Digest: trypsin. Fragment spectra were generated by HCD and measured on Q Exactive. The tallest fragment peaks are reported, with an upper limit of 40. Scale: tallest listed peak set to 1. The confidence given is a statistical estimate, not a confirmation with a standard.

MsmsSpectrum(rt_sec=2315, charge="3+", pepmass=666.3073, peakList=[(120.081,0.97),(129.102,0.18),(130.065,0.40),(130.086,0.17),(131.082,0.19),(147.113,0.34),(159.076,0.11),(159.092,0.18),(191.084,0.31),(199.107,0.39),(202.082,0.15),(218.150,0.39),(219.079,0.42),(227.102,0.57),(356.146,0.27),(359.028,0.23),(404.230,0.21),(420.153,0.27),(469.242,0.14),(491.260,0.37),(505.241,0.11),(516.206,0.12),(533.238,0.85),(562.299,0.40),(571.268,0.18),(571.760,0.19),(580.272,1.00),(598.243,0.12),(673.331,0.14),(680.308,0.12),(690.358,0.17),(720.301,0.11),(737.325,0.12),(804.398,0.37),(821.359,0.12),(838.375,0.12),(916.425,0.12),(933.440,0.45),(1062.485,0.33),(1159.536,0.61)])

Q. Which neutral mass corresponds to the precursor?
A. Computed: 1995.900 Da. Method: (m/z − 1.00728) × 3.

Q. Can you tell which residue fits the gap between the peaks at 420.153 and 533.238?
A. Subtraction gives 113.085, which matches the residue mass of leucine or isoleucine (L/I) (113.084).

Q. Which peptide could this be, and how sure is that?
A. M[Oxidation]ASNIFGTPEENQASWAK
Match confidence: very strong, 99%

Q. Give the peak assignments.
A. y1 at 147.113, y2 at 218.150, y3 at 404.230, y4 at 491.260, y5 at 562.299, y6 at 690.358, y7 at 804.398, y8 at 933.440, y9 at 1062.485, y10 at 1159.536, y10²⁺ at 580.272, b2 at 219.079, b4 at 420.153, b5 at 533.238, b6 at 680.308, b7 at 737.325, b8 at 838.375, y1-H2O at 129.102, y1-NH3 at 130.086, y6-NH3 at 673.331, y10-H2O²⁺ at 571.268, y10-NH3²⁺ at 571.760, b5-CH4SO at 469.242, b5-NH3 at 516.206, b7-NH3 at 720.301, a2 at 191.084, a5 at 505.241, int AS-CO at 131.082, int AS at 159.076, int TP at 199.107, int SN at 202.082, int PE at 227.102, int PEE at 356.146, int PEENQ at 598.243, immonium F at 120.081, immonium W at 159.092